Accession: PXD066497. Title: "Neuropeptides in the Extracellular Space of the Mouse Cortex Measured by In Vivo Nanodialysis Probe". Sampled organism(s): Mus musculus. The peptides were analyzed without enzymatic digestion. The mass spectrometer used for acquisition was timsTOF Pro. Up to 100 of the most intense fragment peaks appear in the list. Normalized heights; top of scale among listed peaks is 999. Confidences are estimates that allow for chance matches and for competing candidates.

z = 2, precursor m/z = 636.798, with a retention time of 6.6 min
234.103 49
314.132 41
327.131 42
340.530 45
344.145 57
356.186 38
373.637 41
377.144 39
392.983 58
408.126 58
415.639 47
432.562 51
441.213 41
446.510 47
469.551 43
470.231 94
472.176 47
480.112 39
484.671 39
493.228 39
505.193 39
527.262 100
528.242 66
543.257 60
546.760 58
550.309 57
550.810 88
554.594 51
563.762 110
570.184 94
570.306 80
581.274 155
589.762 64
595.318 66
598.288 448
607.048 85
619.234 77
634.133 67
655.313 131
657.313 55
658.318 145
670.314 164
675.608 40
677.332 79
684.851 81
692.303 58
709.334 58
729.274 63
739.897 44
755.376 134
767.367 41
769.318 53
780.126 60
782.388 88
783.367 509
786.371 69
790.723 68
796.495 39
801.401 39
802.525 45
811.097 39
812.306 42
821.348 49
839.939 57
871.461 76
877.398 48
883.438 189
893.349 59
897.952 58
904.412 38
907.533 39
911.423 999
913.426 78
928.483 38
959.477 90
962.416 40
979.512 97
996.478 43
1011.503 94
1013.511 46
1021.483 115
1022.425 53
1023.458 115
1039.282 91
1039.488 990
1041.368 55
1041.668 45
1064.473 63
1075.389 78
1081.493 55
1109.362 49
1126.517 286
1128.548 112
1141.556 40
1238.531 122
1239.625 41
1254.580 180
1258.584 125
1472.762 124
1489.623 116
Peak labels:
234.103 y2
959.477 y9
314.132 b3
470.231 b4
527.262 b5
598.288 b6
655.313 b7
783.367 b8
911.423 b9
1039.488 b10
1126.517 b11
563.762 b11 2+
581.274 b6-NH3
1021.483 b10-H2O
755.376 a8
883.438 a9
First choice: [Acetyl]-AAERGAGQQQSQ
Confidence: 0.99
Also possible: none close
Chemical formula: C49H81N19O21
Calculated monoisotopic mass: 1271.5854 Da
Bonds covered: 9 of 11
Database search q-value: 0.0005
Precursor neutral mass: 1271.581 Da